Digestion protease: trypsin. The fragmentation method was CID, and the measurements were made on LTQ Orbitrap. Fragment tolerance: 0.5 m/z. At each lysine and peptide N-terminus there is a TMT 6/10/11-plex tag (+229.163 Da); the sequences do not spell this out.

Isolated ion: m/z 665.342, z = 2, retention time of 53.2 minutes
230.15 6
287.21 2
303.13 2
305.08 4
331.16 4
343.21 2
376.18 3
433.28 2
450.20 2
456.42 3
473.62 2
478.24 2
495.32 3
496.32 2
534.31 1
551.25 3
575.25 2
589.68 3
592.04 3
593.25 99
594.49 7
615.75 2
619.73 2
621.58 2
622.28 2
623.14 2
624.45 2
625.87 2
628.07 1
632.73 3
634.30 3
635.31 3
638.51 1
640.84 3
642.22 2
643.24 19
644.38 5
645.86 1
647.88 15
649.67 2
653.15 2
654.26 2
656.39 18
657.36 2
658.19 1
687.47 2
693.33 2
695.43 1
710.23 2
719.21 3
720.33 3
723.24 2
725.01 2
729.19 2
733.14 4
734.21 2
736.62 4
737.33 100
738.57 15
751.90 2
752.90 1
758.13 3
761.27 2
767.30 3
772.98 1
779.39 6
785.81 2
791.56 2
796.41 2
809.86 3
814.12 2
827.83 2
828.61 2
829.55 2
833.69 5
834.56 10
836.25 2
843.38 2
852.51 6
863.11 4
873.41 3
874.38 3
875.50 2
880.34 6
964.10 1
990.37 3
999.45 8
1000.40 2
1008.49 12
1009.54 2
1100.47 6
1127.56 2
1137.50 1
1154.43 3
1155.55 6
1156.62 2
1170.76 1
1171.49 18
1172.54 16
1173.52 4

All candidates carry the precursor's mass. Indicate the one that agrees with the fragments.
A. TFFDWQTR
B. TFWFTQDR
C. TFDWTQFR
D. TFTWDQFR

Selected: C, TFDWTQFR.

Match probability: 99%
Peak identities: y_2-17 at 305.08, b_1 at 331.16, y_3-17 at 433.28, b_2 at 478.24, y_4 at 551.25, b_3 at 593.25, precursor-18^2+ at 656.39, y_5 at 737.33, b_4 at 779.39, b_5 at 880.34, b_6-18 at 990.37, y_7 at 999.45, y_7 isotope at 1000.40, b_6 at 1008.49, b_6 isotope at 1009.54, b_7 at 1155.55, b_7 isotope at 1156.62